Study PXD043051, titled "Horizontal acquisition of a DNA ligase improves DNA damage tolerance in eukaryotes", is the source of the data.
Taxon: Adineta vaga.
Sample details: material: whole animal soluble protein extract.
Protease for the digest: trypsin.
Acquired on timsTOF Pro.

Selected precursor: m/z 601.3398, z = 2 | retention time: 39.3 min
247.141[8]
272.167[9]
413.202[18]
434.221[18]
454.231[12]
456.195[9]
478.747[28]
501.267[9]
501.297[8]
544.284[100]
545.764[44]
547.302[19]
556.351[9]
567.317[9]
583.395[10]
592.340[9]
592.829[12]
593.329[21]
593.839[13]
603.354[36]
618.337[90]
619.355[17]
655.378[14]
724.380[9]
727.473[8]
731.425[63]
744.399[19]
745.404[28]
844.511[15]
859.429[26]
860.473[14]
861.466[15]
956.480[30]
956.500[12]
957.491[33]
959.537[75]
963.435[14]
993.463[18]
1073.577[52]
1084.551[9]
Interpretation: KNDLLAIQMR (90%); KNDLIAIQMR (10%)
Modified residues: none
Mass error: +0.1 ppm
Intensity explained: 40%
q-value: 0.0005
Peak labels, taking the likeliest candidate:
ion	m/z
y3	434.221
y4	547.302
y5	618.337
y6	731.425
y7	844.511
y8	959.537
y9	1073.577
b6	655.378
b4-NH3	454.231
b5-NH3	567.317
precursor-H2O^2	592.340
precursor-NH3^2	592.829